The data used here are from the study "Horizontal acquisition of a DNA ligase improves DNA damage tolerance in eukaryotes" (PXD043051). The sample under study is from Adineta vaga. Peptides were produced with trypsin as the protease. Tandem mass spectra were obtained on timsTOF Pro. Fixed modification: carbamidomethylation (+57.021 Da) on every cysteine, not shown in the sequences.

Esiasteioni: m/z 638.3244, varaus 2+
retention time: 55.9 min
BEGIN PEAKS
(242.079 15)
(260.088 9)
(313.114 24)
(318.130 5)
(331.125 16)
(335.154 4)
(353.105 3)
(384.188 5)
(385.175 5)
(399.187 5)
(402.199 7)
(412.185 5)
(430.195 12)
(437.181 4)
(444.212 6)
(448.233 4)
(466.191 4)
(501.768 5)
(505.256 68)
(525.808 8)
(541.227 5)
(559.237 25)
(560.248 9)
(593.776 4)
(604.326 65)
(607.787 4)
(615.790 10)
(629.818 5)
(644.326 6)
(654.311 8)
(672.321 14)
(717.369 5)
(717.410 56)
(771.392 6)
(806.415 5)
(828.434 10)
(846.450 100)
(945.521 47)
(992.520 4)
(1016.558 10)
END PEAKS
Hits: {"DGSAVELVGLCR": "almost certain"}
Mods: only the fixed ones | Mass error: +4.2 ppm | Bond coverage: 8 of 11 | Neutral mass: 1274.634 Da | Order taken from the database: D1-S3, C11-R12
Ions assigned:
y2 335.15
y3 448.23
y4 505.26
y5 604.33
y6 717.41
y7 846.45
y8 945.52
y9 1016.56
b3 260.09
b4 331.13
b5 430.20
b6 559.24
b7 672.32
b8 771.39
y7-H2O 828.43
b3-H2O 242.08
b4-H2O 313.11
b5-H2O 412.19
b6-H2O 541.23
b7-H2O 654.31
a5 402.20
a7 644.33